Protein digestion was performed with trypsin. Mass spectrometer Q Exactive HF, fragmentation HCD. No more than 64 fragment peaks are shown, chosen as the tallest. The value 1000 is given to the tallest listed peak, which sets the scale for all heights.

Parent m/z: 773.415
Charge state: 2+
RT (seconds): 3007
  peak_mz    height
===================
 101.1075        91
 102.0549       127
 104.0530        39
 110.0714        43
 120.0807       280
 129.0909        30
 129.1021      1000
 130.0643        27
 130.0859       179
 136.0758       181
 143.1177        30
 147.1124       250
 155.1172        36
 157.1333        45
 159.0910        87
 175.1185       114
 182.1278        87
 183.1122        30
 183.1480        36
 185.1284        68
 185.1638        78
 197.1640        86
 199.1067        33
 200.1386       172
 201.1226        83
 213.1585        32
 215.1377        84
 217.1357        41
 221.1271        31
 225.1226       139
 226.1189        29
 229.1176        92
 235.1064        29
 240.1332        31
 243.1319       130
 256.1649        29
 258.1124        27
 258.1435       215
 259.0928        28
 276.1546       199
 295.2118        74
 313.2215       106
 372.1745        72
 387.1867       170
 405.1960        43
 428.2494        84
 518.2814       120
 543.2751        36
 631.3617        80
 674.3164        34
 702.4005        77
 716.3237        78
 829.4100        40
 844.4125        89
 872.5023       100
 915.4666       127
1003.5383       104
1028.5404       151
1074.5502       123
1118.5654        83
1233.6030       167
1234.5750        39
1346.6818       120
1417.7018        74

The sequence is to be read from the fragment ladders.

Since the precursor at m/z 773.415 has charge 2+, its neutral mass is 1544.815 Da.

The y series goes from the C-terminus, and its starting value is water plus a proton (19.018):
y1 147.1124: +128.0946 = K
y2 276.1546: +129.0422 = E
y3 405.1960: +129.0414 = E
y4 518.2814: +113.0854 = L/I
y5 631.3617: +113.0803 = L/I
y6 702.4005: +71.0388 = A
y8 872.5023: +170.1018 = possibly A + V, or G + L/I
y9 1003.5383: +131.0360 = M
y10 1118.5654: +115.0271 = D
y11 1233.6030: +115.0376 = D
y12 1346.6818: +113.0788 = L/I
y13 1417.7018: +71.0200 = A
Last y -> MH+ (whole peptide): 128.12 = K

The b-ion series, read from the N-terminus, with a start of 1.007 (one proton):
b2 200.1386: +199.1313 = possibly A + K
b3 313.2215: +113.0829 = L/I
b4 428.2494: +115.0279 = D
b5 543.2751: +115.0257 = D
b6 674.3164: +131.0413 = M
b8 844.4125: +170.0961 = possibly A + V, or G + L/I
b9 915.4666: +71.0541 = A
b10 1028.5404: +113.0738 = L/I

These singly charged ions give only part of the sequence: KALDDM[gap 170.0961]ALLEEK. L is written for L/I.

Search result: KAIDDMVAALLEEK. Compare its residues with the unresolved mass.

- VA: calculated 170.106, observed 170.0961
Total: 1544.812 Da calculated, 1544.815 Da from the precursor.

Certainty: near certain, 99%
What each peak is:
101.1075	a1
102.0549	imm. E
104.0530	imm. M
129.1021	y1-H2O
130.0859	y1-NH3
147.1124	y1
157.1333	internal AI-CO
182.1278	b2-H2O
183.1122	b2-NH3
185.1284	internal AI
200.1386	b2
201.1226	internal ID-CO
215.1377	internal LE-CO
225.1226	internal LE-H2O
229.1176	internal ID
243.1319	internal LE
256.1649	internal AAL
258.1435	y2-H2O
259.0928	internal EE
276.1546	y2
295.2118	b3-H2O
313.2215	b3
372.1745	internal LEE
387.1867	y3-H2O
405.1960	y3
428.2494	b4
518.2814	y4
543.2751	b5
631.3617	y5
674.3164	b6
702.4005	y6
844.4125	b8
872.5023	y8
915.4666	b9
1003.5383	y9
1028.5404	b10
1118.5654	y10
1233.6030	y11
1346.6818	y12
1417.7018	y13